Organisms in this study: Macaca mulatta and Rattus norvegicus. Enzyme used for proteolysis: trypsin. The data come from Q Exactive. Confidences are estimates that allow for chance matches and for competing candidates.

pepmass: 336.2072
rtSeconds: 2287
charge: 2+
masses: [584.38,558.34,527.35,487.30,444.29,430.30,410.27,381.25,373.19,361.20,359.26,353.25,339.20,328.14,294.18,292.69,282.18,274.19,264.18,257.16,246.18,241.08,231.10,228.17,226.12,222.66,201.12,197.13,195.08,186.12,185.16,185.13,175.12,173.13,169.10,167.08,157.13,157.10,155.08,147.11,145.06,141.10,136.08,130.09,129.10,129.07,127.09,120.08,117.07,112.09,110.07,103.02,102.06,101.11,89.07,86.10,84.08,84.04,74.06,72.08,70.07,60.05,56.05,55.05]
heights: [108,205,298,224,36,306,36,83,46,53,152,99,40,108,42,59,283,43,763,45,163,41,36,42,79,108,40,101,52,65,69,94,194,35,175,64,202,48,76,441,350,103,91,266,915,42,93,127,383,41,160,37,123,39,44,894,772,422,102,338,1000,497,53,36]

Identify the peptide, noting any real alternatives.
1. SGPALVK, very high

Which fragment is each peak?
60.05 = a1 | 70.07 = imm. P | 72.08 = imm. V | 84.08 = imm. K-17 | 86.10 = imm. L/I | 101.11 = imm. K | 117.07 = a2 | 127.09 = GP-28 internal | 129.10 = y1-18 | 130.09 = y1-17 | 141.10 = PA-28 internal | 145.06 = b2 | 147.11 = y1 | 155.08 = GP internal | 157.13 = AL-28 internal | 169.10 = PA internal | 185.13 = AL internal | 226.12 = GPA internal | 228.17 = y2-18 | 246.18 = y2 | 264.18 = y5^2 | 282.18 = PAL internal | 292.69 = y6^2 | 339.20 = GPAL internal | 359.26 = y3 | 381.25 = PALV internal | 430.30 = y4 | 527.35 = y5 | 584.38 = y6

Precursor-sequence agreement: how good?
From the calculated m/z, 336.2080, an error of -2.3 ppm follows.

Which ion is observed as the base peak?
The ion at m/z 70.07 is imm. P, corresponding to the immonium ion of proline.

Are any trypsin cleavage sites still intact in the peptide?
None present.